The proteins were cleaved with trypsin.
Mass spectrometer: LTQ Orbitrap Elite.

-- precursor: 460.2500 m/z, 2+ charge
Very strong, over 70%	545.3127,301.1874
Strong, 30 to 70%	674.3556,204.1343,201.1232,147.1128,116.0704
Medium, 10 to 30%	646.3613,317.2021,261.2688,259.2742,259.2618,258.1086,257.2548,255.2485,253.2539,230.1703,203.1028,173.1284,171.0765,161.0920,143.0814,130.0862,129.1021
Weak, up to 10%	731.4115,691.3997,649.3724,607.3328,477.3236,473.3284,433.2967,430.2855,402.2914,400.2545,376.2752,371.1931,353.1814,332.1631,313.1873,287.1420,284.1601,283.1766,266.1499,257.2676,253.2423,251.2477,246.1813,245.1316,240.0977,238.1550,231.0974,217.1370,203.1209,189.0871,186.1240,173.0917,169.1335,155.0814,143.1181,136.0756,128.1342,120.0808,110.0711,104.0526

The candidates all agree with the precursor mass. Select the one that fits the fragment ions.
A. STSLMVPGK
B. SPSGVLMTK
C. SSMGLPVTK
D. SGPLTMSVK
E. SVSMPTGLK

A

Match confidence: 0.99
Fragment matches:
147.1128	y1
204.1343	y2
301.1874	y3
400.2545	y4
266.1499	y5^2
731.4115	y7
189.0871	b2
129.1021	y1-18
130.0862	y1-17
186.1240	y2-18
283.1766	y3-18
284.1601	y3-17
171.0765	b2-18
258.1086	b3-18
371.1931	b4-18
161.0920	a2
332.1631	internal-SLM
104.0526	immonium M